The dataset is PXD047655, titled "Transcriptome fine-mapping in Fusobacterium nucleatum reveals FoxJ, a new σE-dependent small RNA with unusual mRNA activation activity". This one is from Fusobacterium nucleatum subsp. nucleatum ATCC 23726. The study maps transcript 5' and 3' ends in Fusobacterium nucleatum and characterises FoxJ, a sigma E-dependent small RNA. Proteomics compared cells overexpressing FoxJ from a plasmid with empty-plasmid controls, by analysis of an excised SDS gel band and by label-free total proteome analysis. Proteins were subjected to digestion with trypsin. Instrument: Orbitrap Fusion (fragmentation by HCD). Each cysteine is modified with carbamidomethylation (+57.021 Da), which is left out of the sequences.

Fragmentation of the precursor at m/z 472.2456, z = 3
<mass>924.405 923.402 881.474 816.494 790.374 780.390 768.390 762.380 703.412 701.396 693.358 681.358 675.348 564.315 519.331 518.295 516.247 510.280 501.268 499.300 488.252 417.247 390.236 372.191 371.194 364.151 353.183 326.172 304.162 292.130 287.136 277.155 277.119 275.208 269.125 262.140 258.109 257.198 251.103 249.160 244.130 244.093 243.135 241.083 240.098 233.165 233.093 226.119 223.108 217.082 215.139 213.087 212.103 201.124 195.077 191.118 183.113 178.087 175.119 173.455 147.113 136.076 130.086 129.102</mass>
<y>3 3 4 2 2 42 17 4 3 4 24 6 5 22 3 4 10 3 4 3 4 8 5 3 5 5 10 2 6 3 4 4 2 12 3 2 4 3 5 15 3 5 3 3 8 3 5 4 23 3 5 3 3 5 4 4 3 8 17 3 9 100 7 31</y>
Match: QEIYISYQDKK
Confidence: confident
Not ruled out: none found
PTMs: none
Error: +0.7 ppm
Explained intensity: 46%
Bonds covered: 9 of 10
Protein: Anthranilate synthase component 1 (pabB, D5RFM2)
Protein positions: 144-154
Taxon: Fusobacterium nucleatum
Observed mass: 1413.715 Da
Peak assignments: 136.076 = imm(Y), 129.102 = y1-H2O, 768.390 = y6, 275.208 = y2, 516.247 = b4-H2O, 353.183 = b3-H2O, 147.113 = y1, 240.098 = b2-H2O, 130.086 = y1-NH3, 681.358 = y5, 371.194 = b3, 390.236 = y3, 518.295 = y4, 258.109 = b2, 881.474 = y7, 501.268 = y4-NH3, 241.083 = b2-NH3, 372.191 = internal-QDK, 257.198 = y2-H2O
Probable second peptide in the scan: YSEFIER/2 at m/z 472.23, with 175.119 = y1, 251.103 = b2, 304.162 = y2, 417.247 = y3, 564.315 = y4, 693.358 = y5, 780.390 = y6